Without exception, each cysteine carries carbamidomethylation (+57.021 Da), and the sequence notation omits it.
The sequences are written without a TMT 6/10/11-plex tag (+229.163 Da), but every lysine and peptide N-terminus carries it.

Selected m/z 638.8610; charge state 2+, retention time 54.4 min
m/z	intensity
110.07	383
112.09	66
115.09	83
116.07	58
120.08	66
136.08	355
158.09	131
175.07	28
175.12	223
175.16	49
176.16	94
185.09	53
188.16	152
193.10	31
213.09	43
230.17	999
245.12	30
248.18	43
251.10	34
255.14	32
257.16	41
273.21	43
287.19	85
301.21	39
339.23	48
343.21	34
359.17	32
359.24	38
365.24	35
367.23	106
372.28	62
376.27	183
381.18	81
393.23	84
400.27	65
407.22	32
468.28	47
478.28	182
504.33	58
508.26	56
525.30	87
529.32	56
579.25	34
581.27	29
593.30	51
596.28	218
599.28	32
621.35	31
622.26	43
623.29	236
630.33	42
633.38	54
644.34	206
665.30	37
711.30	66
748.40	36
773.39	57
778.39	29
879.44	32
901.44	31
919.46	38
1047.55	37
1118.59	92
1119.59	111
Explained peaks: y1 +K = 376.27 | y2 +Q = 504.33 | y3 +E = 633.38 | y4 +D = 748.40 | b1 +G = 287.19 | b2 +L = 400.27 | b3 +E = 529.32 | b4 +D = 644.34 | b5 +E = 773.39 | b6 +Q = 901.44 | a2 = 372.28 | whole tag = 230.17
Leading candidate: GLEDEQK (probable)
Mods: only the fixed ones
Monoisotopic mass: 1275.7076 Da
Precursor mass error: -0.1 ppm
Bond coverage: 6 of 6
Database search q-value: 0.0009
Observed mass: 1275.707 Da
Stretches of unproven order: none

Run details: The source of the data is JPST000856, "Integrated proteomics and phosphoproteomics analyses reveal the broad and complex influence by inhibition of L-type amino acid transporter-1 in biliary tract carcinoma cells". The sample under study is from Homo sapiens. Enzyme: trypsin. The measurements were made on Q Exactive.